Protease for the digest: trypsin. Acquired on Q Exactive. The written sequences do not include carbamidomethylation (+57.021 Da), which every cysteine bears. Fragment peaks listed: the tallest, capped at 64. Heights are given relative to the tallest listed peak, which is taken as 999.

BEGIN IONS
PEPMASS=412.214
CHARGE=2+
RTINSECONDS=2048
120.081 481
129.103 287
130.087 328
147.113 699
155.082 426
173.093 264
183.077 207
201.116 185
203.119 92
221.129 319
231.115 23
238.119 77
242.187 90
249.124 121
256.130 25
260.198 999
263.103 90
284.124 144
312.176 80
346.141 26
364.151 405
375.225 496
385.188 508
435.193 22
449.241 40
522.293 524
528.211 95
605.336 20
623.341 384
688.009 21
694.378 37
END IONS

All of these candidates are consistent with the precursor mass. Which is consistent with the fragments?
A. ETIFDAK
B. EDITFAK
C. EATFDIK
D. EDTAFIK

Select C (EATFDIK). A count of matched b and y ions gives 2 for A, 2 for B, 7 for C and 3 for D.

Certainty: almost certain, 99%
Annotation: 147.11: y1 +K, 260.20: y2 +I, 375.23: y3 +D, 522.29: y4 +F, 623.34: y5 +T, 312.18: y5++, 694.38: y6 +A, 129.10: y1-H2O, 130.09: y1-NH3, 242.19: y2-H2O, 605.34: y5-H2O, 183.08: b2-H2O, 284.12: b3-H2O, 173.09: a2, 221.13: TF-CO internal, 231.12: TF-H2O internal, 249.12: TF internal, 263.10: FD internal, 346.14: TFD-H2O internal, 364.15: TFD internal, 120.08: Imm-F